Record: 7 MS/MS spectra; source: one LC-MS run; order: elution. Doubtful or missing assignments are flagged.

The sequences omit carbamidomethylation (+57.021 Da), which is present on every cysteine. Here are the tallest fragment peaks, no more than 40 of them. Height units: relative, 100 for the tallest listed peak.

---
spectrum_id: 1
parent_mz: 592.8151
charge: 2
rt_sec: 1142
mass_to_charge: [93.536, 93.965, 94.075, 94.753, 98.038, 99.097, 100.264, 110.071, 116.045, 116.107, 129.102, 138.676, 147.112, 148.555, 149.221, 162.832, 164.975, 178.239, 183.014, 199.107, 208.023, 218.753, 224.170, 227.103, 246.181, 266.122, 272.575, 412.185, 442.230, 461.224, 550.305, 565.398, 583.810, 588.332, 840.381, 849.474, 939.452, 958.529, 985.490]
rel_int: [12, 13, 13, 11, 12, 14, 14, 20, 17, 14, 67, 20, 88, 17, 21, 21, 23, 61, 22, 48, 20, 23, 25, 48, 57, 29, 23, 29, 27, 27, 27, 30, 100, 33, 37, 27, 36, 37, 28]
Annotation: 129.102 y1-H2O; 147.112 y1; 199.107 a2; 227.103 b2; 246.181 y2; 412.185 b7-NH3^2+; 442.230 internal-NEVV; 461.224 b8-H2O^2+; 583.810 parent-H2O^2+; 588.332 y5; 840.381 b7; 939.452 b8; 958.529 y8
Peptide: (+26.02)-EANKQNEVVK
Probability: 85%
Other contenders: anything else, probability 15%
Modifications: an acetaldehyde adduct on the N-terminus | Calculated monoisotopic mass: 1183.6197 Da

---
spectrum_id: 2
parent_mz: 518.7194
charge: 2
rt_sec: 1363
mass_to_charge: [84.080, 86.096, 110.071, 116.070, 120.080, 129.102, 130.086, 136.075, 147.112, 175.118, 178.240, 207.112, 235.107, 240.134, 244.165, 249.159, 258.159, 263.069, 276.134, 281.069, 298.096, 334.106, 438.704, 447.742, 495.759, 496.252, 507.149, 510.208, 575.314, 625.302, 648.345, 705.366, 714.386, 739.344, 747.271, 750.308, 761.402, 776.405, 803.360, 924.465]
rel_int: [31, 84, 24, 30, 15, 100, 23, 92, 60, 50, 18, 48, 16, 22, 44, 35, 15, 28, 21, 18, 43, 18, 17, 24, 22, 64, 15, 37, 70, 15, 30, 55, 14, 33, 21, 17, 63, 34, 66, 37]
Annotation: 84.080 imm. K-NH3; 110.071 imm. H; 120.080 imm. F; 129.102 y1-H2O; 130.086 y1-NH3; 147.112 y1; 298.096 b2; 438.704 y7^2+; 510.208 parent-NH3^2+; 625.302 y5; 739.344 y6; 747.271 b6
Peptide: CHNFGME(+14.02)K
Probability: 90%
Modifications: methylation on E7 | Calculated monoisotopic mass: 1035.4266 Da

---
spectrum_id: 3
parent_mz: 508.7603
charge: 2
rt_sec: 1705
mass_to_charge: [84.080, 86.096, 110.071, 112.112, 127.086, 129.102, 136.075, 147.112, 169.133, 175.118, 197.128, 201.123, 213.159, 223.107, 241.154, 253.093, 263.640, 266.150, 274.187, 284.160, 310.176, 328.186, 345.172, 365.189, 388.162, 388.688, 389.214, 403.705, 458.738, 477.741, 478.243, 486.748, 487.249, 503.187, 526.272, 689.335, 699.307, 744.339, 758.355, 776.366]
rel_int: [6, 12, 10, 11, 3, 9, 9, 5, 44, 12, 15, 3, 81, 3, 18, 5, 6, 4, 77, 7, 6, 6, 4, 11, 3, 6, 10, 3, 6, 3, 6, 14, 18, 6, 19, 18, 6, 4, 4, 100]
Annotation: 86.096 imm. L/I; 110.071 imm. H; 136.075 imm. Y; 175.118 y1; 201.123 internal-LS; 213.159 a2; 241.154 b2; 253.093 internal-HD; 263.640 y4^2+; 274.187 y2; 310.176 b3-H2O; 328.186 b3; 345.172 y5^2+; 388.162 internal-SYH; 388.688 y6^2+; 389.214 y3; 503.187 internal-SYHD; 526.272 y4; 689.335 y5; 758.355 y6-H2O; 776.366 y6
Peptide: (+26.02)-TLSYHDVR
Probability: 80%
Other contenders: anything else, probability 20%

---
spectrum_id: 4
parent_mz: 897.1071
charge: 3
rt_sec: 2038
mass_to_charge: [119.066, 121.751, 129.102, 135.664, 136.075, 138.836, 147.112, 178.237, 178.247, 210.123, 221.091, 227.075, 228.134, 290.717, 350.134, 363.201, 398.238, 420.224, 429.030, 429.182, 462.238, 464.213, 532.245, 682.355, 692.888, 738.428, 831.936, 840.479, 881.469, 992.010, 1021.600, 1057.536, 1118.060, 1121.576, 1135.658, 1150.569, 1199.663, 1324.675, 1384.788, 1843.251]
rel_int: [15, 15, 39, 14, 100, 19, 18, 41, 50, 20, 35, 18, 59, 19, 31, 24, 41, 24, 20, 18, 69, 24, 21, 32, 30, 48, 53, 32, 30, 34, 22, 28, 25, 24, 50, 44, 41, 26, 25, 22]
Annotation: 129.102 y1-H2O; 136.075 imm. Y; 147.112 y1; 210.123 b3-H2O; 228.134 b3; 350.134 internal-YGE; 398.238 y4-CH4SO; 462.238 y4; 464.213 internal-YN(+0.98)GK; 692.888 y12^2+; 738.428 internal-PVYLHK; 831.936 y14^2+; 840.479 y7; 881.469 y15^2+; 1135.658 y10-CH4SO; 1199.663 y10; 1384.788 y12
Peptide: GGIYGEMGYVYN(+0.98)GKPVYLHKPM(+15.99)AK
Probability: 45%
Other contenders: GGLYGEMGYVYN(+0.98)GKPVYLHKPM(+15.99)AK, probability 40%; anything else, probability 15%

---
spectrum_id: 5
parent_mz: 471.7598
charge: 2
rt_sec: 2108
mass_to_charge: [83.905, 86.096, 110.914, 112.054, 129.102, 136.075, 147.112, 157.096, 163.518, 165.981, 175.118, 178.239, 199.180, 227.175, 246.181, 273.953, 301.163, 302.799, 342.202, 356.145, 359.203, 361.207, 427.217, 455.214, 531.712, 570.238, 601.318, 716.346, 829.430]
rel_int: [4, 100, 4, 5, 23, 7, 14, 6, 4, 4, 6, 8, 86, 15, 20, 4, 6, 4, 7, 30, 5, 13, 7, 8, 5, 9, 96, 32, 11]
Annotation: 86.096 imm. L/I; 129.102 y1-H2O; 147.112 y1; 199.180 a2; 227.175 b2; 246.181 y2; 301.163 y5^2+; 342.202 b3; 356.145 internal-DPE(+14.02); 361.207 y3; 455.214 internal-PE(+14.02)DV; 601.318 y5; 716.346 y6; 829.430 y7
Peptide: LLDPE(+14.02)DVK
Probability: 85%
Other contenders: anything else, probability 15%
Modifications: methylation on E5 | Calculated monoisotopic mass: 941.5070 Da

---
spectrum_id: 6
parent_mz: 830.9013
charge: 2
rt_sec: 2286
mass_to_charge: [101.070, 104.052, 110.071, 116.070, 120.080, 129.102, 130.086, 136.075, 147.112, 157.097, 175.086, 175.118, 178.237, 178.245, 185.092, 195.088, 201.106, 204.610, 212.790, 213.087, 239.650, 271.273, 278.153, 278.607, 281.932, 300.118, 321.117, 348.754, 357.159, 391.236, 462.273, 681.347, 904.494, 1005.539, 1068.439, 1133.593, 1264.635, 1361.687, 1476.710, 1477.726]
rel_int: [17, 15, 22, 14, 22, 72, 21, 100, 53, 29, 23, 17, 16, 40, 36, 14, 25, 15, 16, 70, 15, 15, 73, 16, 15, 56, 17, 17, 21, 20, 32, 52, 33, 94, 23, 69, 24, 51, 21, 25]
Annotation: 101.070 imm. Q; 104.052 imm. M; 129.102 y1-H2O; 130.086 y1-NH3; 147.112 y1; 157.097 a2; 185.092 b2; 213.087 internal-PD; 278.153 y2; 300.118 b3; 357.159 internal-PMQ; 391.236 y3; 462.273 y4; 681.347 y12^2+; 904.494 y8; 1005.539 y9; 1068.439 b10-H2O; 1133.593 y10; 1264.635 y11; 1361.687 y12; 1476.710 y13; 1477.726 y13 isotope
Peptide: SPDPMQTNQSIAIMK
Probability: 99%
Modifications: none | Calculated monoisotopic mass: 1659.7960 Da | Termini: one end was not made by the enzyme

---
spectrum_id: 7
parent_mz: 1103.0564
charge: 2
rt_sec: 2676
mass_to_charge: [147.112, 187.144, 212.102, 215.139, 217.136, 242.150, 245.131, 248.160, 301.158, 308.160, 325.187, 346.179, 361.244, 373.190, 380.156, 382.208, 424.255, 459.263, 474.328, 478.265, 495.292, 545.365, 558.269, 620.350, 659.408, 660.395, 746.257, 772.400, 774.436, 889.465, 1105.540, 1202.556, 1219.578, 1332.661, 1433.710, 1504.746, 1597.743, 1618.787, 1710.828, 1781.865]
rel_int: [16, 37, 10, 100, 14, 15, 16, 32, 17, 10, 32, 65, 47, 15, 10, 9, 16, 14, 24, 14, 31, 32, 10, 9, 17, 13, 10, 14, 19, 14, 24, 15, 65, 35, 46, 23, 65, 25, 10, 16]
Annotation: 147.112 y1; 187.144 a2; 215.139 b2; 217.136 internal-LM-CO; 242.150 internal-LQ; 245.131 internal-LM; 248.160 y2; 346.179 b3; 361.244 y3; 373.190 internal-MLQ; 459.263 b4; 474.328 y4; 545.365 y5; 659.408 y6; 772.400 b7; 774.436 y7; 889.465 y8; 1105.540 y10; 1202.556 y11-NH3; 1219.578 y11; 1332.661 y12; 1433.710 y13; 1504.746 y14; 1618.787 y15
Peptide: TLMLQNATINSEDN(+0.98)NAILTK
Probability: 65%
Other contenders: TLMLQNATINSEDNN(+0.98)AILTK, probability 35%

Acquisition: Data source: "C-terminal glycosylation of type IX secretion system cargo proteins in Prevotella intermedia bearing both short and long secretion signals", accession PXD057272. Organism(s): Prevotella intermedia ATCC 25611 = DSM 20706. For digestion, trypsin was used. Instrument: Orbitrap Fusion Lumos, HCD.